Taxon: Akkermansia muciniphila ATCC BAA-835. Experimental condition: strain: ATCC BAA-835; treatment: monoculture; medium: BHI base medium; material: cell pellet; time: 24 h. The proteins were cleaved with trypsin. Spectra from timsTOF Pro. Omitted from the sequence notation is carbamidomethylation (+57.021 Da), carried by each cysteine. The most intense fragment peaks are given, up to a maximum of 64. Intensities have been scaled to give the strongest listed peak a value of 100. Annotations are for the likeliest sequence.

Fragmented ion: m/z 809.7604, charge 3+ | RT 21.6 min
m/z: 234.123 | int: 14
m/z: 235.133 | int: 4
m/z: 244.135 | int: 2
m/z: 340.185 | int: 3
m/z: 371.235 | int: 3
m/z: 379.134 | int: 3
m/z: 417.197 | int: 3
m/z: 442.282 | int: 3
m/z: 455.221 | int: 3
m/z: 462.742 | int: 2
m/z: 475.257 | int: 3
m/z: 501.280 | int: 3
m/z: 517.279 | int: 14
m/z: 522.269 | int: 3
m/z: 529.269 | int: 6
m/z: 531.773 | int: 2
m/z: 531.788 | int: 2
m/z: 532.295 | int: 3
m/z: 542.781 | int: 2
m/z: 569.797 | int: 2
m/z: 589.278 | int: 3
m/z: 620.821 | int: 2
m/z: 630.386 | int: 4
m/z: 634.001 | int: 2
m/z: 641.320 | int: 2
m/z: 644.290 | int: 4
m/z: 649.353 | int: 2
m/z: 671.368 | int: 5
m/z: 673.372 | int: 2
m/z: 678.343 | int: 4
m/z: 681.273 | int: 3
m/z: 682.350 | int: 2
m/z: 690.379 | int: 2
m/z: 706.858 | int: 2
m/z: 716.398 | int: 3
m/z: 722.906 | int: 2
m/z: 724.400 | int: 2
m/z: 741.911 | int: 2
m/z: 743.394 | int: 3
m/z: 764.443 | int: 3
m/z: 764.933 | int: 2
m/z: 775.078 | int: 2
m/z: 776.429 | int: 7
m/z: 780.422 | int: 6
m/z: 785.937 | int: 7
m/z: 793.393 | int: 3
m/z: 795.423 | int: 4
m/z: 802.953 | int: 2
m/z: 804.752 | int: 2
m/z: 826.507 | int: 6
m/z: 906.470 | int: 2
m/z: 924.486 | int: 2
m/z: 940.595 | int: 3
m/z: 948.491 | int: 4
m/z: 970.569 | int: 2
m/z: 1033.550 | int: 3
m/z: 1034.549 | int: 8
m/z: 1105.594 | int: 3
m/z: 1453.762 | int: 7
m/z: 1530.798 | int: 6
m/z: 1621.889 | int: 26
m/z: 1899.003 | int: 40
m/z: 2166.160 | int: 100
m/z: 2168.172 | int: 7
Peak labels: 234.123 -> a2 | 340.185 -> PLE internal | 371.235 -> y3 | 442.282 -> y4 | 455.221 -> PGSNV internal | 501.280 -> a5 | 517.279 -> y10^2 | 529.269 -> b5 | 673.372 -> y13^2 | 690.379 -> y20^3 | 722.906 -> y14^2 | 780.422 -> y15^2 | 1033.550 -> y10 | 1530.798 -> b15-H2O | 1899.003 -> y18 | 2166.160 -> y21
Best hit: NFPGLPLEDVQIAPGSNVHAVPR, probability 0.90
Mods: none
Error: -4.6 ppm
Intensity explained: 54%
Bonds covered: 9 of 22
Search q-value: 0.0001
Protein's organism: Akkermansia muciniphila
Observed mass: 2426.259 Da
Residues the ladder does not order: N1-F2, G4-L5, P6-E8, Q11-A13, P14-H19, V21-R23